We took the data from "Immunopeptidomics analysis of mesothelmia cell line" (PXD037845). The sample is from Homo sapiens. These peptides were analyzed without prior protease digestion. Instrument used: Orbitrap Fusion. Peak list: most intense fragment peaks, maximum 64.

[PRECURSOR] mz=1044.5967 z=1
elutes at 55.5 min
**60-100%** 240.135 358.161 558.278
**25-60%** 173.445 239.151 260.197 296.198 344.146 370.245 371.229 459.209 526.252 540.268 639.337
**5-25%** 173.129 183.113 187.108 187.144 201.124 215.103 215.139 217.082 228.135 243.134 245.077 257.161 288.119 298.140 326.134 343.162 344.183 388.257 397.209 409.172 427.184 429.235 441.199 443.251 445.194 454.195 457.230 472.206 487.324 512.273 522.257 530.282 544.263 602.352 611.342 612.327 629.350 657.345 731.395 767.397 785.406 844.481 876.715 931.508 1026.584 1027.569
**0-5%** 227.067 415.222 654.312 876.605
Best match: VTIEDVQKL
ID confidence: 99%
Modified residues: none
Mass error: +3.0 ppm
Explained intensity: 53%
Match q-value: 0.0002
Source protein: Phosphoserine aminotransferase (PSAT1, Q9Y617)
Residues: 349-357
Observed mass: 1043.589 Da
Stretches of unproven order: V1-T2, K8-L9
Assigned peaks:
- a2, 173.129
- b2, 201.124
- y2, 260.197
- internal-EDV-H2O, 326.134
- internal-DVQ, 343.162
- internal-EDV, 344.146
- internal-TIE, 344.183
- internal-IED, 358.161
- y3-H2O, 370.245
- y3, 388.257
- b4, 443.251
- internal-IEDV, 457.230
- internal-TIED, 459.209
- internal-EDVQ, 472.206
- y4, 487.324
- a5, 530.282
- b5-H2O, 540.268
- b5, 558.278
- y5, 602.352
- a6, 629.350
- b6-H2O, 639.337
- b6, 657.345
- y6, 731.395
- b7-H2O, 767.397
- b7, 785.406
- y7, 844.481
- precursor-H2O, 1026.584
- precursor-NH3, 1027.569